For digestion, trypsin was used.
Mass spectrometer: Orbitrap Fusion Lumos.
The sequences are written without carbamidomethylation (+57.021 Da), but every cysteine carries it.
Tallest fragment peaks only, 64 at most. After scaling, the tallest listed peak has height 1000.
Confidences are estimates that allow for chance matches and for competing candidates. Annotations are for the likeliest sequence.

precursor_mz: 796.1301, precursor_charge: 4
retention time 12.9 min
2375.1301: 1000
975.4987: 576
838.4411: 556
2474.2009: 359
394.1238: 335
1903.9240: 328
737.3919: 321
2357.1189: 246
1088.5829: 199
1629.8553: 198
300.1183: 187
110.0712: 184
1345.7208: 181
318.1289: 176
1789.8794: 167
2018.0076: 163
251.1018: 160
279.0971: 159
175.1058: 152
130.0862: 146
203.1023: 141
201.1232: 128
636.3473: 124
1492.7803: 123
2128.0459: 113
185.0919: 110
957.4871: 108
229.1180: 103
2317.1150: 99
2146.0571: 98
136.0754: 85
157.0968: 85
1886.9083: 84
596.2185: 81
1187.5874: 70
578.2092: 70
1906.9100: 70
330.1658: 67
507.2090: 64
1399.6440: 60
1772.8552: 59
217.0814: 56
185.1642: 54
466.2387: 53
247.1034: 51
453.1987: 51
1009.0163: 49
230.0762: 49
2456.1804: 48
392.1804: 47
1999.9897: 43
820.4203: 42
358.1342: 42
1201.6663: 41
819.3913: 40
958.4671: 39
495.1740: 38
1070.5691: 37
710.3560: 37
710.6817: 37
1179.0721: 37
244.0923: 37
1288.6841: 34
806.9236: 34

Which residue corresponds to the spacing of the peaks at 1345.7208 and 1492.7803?
They sit 147.0595 apart, and that matches phenylalanine (F) (residue mass 147.0684).

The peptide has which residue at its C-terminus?
R, arginine.

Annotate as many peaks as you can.
ion	m/z
y3	466.2387
y5	636.3473
y6	737.3919
y7	838.4411
y8	975.4987
y9	1088.5829
y10	1201.6663
y12	1345.7208
y13	1492.7803
y14	1629.8553
y15	1789.8794
y16	1903.9240
y20	2317.1150
b2	203.1023
b3	318.1289
b5	596.2185
y8-H2O	957.4871
y8-NH3	958.4671
y9-H2O	1070.5691
y15-NH3	1772.8552
y16-NH3	1886.9083
y17-NH3	1999.9897
y18-NH3	2128.0459
y21-NH3	2357.1189
y22-NH3	2456.1804
b2-H2O	185.0919
b3-H2O	300.1183
b5-H2O	578.2092
a2	175.1058
internal-VG	157.0968
internal-SI	201.1232
internal-TD	217.0814
internal-DL	229.1180
internal-GGD	230.0762
internal-DQ	244.0923
internal-DY-CO	251.1018
internal-DY	279.0971
internal-GGDQ	358.1342
internal-YDL	392.1804
internal-DYD	394.1238
internal-TDYD	495.1740
internal-DYDL	507.2090
imm(H)	110.0712
imm(Y)	136.0754

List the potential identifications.
TTDYDLVGGDQLNCHFGSILHTTGLQYR
Confidence: 0.99

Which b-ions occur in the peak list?
b2, b3 and b5.